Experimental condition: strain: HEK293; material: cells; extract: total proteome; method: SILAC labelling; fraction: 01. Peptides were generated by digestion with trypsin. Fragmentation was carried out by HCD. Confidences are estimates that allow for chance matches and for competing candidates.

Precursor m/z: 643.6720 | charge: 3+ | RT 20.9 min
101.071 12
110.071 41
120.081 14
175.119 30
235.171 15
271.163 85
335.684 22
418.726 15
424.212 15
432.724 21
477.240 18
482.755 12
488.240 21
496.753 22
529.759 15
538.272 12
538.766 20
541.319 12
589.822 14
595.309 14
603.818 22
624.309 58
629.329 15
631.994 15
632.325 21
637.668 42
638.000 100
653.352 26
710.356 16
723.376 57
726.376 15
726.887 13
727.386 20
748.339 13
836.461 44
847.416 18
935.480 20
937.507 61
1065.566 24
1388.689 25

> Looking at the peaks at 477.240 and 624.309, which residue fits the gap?
The gap equals 147.069 and corresponds to phenylalanine (F), which has a residue mass of 147.068.

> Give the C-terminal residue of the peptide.
Residue: arginine (R).

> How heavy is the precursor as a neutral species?
The value is 1927.994 Da, the product of (m/z − 1.00728) and 3.

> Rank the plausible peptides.
RLRDEGHQTLVFSQSR
ID confidence: secure, 99%
Lower-ranked matches: nothing close

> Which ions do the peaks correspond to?
638.000 -> prec-17^3+, 271.163 -> b_4^2+, 937.507 -> y_8, 624.309 -> y_5, 723.376 -> y_6, 836.461 -> y_7, 637.668 -> prec-18^3+, 110.071 -> imm(H), 175.119 -> y_1, 653.352 -> b_11^2+, 1388.689 -> y_12, 1065.566 -> y_9, 603.818 -> b_10^2+, 496.753 -> b_8^2+, 335.684 -> b_5^2+, 432.724 -> b_7^2+, 488.240 -> b_8-17^2+, 538.766 -> b_9-17^2+, 727.386 -> b_6, 847.416 -> b_7-17, 477.240 -> y_4, 710.356 -> b_6-17, 424.212 -> b_7-17^2+, 120.081 -> imm(F), 595.309 -> b_10-17^2+, 726.887 -> b_12^2+, 538.272 -> b_9-18^2+, 541.319 -> b_4, 101.071 -> imm(Q)

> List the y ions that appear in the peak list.
y1, y4, y5, y6, y7, y8, y9 and y12.

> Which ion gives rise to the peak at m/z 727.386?
Identity of m/z 727.386: b_6 - the first 6 residues (RLRDEG), charge 1+.